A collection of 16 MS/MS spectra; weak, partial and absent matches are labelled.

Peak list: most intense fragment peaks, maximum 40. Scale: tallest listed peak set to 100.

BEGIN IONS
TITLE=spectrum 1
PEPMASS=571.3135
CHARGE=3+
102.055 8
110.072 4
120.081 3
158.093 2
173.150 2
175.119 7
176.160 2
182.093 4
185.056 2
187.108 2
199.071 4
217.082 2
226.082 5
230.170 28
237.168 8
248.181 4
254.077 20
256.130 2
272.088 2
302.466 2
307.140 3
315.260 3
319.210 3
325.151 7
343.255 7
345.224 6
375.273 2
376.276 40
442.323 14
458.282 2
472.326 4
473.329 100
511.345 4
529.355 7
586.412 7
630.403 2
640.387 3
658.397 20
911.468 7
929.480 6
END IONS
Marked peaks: -
Proposed peptide: unknown

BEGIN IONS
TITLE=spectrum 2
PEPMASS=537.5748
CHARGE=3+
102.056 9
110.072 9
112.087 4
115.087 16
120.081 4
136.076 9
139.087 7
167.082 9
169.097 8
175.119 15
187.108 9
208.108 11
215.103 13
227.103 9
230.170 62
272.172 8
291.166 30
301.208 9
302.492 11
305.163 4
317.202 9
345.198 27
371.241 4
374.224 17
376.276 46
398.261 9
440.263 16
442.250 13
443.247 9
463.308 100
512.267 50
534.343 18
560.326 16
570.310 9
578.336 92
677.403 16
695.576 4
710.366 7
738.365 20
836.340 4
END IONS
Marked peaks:
y1: 376.276
y2: 463.308
y3: 578.336
y4: 677.403
b1: 317.202
b2: 374.224
y3-H2O: 560.326
b3-H3PO4: 443.247
b6-H3PO4: 836.340
VD-CO internal: 187.108
VD internal: 215.103
PE internal: 227.103
imm. E: 102.056
intact tag: 230.170
Proposed peptide: [TMT6plex]-SGS[Phospho]S[Phospho]PEVDSK[TMT6plex]
ID confidence: 99%
Precursor mass error: -1.1 ppm
Matched intensity: 55%
Bonds covered: 6 of 9
Protein's organism: Homo sapiens

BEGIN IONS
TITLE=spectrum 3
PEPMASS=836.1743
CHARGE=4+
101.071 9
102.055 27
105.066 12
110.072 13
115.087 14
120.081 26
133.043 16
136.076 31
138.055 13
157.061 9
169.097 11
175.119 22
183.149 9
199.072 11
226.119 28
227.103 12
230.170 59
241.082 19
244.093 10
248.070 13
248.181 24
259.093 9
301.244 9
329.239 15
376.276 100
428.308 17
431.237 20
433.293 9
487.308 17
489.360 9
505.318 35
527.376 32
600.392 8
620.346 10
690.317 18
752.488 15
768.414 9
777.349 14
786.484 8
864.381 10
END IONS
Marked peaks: -
Proposed peptide: no reliable match

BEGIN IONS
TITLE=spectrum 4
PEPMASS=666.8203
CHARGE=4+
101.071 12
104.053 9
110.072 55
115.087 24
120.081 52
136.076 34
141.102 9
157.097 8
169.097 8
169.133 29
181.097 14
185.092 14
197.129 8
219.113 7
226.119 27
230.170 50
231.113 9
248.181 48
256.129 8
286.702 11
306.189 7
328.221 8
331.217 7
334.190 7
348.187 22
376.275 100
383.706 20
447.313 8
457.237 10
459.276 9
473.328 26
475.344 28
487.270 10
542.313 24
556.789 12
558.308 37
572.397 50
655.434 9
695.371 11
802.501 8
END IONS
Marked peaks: -
Proposed peptide: no reliable match

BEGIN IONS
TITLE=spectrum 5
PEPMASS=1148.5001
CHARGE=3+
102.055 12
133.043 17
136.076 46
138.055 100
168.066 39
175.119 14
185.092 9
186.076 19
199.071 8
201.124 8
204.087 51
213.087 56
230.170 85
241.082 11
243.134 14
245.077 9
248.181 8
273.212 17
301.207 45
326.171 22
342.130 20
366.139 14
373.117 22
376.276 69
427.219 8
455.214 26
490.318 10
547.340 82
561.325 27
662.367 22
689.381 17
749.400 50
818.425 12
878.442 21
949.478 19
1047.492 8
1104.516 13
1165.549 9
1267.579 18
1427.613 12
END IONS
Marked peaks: -
Proposed peptide: unassigned

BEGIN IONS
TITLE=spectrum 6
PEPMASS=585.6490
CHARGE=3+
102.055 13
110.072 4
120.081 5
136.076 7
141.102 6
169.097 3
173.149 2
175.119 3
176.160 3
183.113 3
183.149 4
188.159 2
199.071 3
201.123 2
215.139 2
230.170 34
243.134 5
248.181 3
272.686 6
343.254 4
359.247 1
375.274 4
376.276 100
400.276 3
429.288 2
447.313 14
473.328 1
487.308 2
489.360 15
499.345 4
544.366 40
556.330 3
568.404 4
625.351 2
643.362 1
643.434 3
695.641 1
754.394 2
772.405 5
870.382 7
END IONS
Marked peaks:
y1: 376.276
y2: 447.313
y3: 544.366
y3^2: 272.686
y4: 643.434
b1: 343.254
b2: 400.276
b3: 487.308
b6: 870.382
y1-NH3: 359.247
b4-H3PO4: 556.330
b5-H3PO4: 643.362
b6-H3PO4: 772.405
PA-CO internal: 141.102
PA internal: 169.097
EI-CO internal: 215.139
EI internal: 243.134
imm. E: 102.055
intact tag: 230.170
Proposed peptide: [TMT6plex]-LGSS[Phospho]SEIEVPAK[TMT6plex]
ID confidence: 60%
Not ruled out: [TMT6plex]-LGSSS[Phospho]EIEVPAK[TMT6plex] 35%
The peaks do not settle the modification site.
Protein's organism: Homo sapiens

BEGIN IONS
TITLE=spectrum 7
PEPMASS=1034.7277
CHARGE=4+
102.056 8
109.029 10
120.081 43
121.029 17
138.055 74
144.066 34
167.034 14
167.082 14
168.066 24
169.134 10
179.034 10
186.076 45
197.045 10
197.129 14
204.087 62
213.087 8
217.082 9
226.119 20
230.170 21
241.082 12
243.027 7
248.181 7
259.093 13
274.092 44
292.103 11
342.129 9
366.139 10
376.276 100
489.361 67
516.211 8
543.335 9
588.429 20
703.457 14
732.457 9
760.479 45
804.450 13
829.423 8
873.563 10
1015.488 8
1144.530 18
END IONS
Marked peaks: -
Proposed peptide: none found

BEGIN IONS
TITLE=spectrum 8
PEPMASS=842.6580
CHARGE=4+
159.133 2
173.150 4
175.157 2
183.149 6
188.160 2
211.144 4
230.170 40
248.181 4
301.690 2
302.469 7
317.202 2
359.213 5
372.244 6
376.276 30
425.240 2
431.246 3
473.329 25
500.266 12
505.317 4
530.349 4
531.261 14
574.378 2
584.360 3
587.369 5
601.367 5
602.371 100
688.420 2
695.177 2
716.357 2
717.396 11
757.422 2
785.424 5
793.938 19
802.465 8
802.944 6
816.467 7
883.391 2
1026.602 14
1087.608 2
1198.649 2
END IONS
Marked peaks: -
Proposed peptide: unassigned

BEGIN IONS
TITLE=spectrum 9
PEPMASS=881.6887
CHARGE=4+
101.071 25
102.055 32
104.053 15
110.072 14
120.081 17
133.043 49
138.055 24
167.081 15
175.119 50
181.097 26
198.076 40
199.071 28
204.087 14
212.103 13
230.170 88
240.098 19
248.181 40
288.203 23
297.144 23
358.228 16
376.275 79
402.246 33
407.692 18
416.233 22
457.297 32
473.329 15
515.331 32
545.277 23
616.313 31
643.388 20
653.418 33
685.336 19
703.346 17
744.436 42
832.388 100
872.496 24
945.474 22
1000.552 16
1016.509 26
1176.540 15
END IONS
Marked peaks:
y1: 175.119
y2: 288.203
y3: 402.246
y4: 515.331
y5: 643.388
y6: 744.436
y7: 872.496
y8: 1000.552
b2: 416.233
b3: 545.277
b4: 616.313
b5: 703.346
b6: 832.388
b7: 945.474
b8: 1016.509
b9: 1176.540
b5-H2O: 685.336
imm. Q: 101.071
imm. E: 102.055
imm. C(cam): 133.043
intact tag: 230.170
Proposed peptide: [TMT6plex]-ADEASELAC[Carbamidomethyl]PT[Phospho]PK[TMT6plex]EDGLAQQQTQLNLR selected as M+2
ID confidence: 95%
Matched intensity: 60%
Bonds covered: 16 of 26
Protein's organism: Homo sapiens

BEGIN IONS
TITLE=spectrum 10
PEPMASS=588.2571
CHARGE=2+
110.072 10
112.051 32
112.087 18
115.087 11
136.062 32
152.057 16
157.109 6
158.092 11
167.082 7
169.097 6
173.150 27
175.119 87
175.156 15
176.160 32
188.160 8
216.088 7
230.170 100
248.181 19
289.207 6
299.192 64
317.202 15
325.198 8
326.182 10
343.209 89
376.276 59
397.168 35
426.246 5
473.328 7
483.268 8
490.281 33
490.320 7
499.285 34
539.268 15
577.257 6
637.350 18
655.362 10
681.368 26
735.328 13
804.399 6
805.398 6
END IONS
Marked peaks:
y1: 175.119
y3: 343.209
b1: 397.168
y1-H2O: 157.109
y1-NH3: 158.092
y3-H2O: 325.198
y3-NH3: 326.182
y4-H3PO4: 426.246
y5-H3PO4: 483.268
y7-H3PO4: 681.368
b3-H2O: 577.257
b5-H3PO4: 735.328
p-H3PO4^2: 539.268
imm. R-NH3: 112.087
intact tag: 230.170
Proposed peptide: [TMT6plex]-S[Phospho]PTGT[Phospho]PAR
ID confidence: 98%
Precursor mass error: +0.8 ppm
Matched intensity: 47%
Bonds covered: 3 of 7
Protein's organism: Homo sapiens

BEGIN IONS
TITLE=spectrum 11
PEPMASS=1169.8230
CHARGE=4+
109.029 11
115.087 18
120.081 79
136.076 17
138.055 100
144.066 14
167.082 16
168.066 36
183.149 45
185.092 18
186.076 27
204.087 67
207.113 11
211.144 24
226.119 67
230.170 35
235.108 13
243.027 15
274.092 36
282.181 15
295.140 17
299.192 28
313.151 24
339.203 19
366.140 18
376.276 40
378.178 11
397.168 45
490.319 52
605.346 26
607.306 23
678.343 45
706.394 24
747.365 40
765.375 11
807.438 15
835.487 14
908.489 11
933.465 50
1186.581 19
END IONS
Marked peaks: -
Proposed peptide: none found

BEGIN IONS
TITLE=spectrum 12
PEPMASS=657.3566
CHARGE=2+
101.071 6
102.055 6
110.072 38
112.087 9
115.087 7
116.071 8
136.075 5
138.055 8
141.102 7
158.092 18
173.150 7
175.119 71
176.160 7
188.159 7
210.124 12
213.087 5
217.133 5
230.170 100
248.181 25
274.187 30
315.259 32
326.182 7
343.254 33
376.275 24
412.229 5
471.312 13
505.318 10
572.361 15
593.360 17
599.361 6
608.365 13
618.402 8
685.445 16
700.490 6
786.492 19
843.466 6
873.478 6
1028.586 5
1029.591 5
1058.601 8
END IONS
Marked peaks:
y1: 175.119
y2: 274.187
b1: 343.254
b2: 471.312
b3: 572.361
b4: 685.445
b5: 786.492
y1-NH3: 158.092
y8-H3PO4: 873.478
a1: 315.259
p-H3PO4^2: 608.365
imm. Q: 101.071
imm. R-NH3: 112.087
intact tag: 230.170
Proposed peptide: [TMT6plex]-IQTLTSS[Phospho]VR
ID confidence: 70%
Not ruled out: [TMT6plex]-IQTLTS[Phospho]SVR 25%
The peaks do not settle the modification site.
Protein's organism: Homo sapiens

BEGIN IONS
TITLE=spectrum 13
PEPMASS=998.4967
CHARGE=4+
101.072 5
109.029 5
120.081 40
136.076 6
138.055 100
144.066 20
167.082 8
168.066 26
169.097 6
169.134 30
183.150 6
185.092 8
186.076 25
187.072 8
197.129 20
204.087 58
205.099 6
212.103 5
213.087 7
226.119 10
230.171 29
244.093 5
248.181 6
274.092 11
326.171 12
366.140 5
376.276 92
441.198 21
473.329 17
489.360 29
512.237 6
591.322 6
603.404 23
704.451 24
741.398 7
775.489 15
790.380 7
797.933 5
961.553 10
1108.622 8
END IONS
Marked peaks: -
Proposed peptide: no peptide assigned

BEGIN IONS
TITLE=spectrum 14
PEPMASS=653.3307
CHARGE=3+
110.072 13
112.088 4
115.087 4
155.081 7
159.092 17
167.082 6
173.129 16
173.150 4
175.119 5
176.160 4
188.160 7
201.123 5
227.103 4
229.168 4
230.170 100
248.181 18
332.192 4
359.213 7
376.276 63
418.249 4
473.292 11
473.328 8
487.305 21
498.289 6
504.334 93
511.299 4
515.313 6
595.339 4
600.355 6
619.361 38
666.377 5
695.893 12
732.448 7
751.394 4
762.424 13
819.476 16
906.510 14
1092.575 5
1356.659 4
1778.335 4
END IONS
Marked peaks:
y1: 376.276
y2: 504.334
y3: 619.361
y4: 732.448
y5: 819.476
y6: 906.510
b1: 359.213
b2: 515.313
y11-H3PO4^2: 751.394
b2-NH3: 498.289
b3-NH3: 595.339
SL-CO internal: 173.129
SL internal: 201.123
imm. R-NH3: 112.088
imm. W: 159.092
intact tag: 230.170
Proposed peptide: [TMT6plex]-ERPS[Phospho]SWSSLDQK[TMT6plex]
ID confidence: 50%
Not ruled out: [TMT6plex]-ERPSS[Phospho]WSSLDQK[TMT6plex] 45%
The peaks do not settle the modification site.
Protein's organism: Homo sapiens

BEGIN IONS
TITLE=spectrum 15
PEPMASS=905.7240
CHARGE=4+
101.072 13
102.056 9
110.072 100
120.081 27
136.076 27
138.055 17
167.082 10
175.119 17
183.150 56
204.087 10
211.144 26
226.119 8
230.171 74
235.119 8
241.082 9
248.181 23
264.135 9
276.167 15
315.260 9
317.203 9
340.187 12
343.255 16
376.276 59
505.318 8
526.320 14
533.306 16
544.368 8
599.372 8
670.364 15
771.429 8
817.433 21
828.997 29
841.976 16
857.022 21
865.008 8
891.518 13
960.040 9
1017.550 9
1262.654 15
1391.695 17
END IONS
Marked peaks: -
Proposed peptide: unidentified

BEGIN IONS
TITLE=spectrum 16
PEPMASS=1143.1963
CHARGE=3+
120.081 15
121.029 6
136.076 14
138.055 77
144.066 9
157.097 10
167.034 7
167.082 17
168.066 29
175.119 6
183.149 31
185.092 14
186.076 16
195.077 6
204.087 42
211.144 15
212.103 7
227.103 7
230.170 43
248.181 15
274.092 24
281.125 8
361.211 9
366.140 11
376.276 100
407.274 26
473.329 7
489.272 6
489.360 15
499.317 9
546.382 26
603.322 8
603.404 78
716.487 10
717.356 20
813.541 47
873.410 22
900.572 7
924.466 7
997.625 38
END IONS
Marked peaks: -
Proposed peptide: no confident match

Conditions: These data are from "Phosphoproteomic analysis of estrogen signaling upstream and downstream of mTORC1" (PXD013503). The sample material stems from Homo sapiens. Spectrometer: Q Exactive.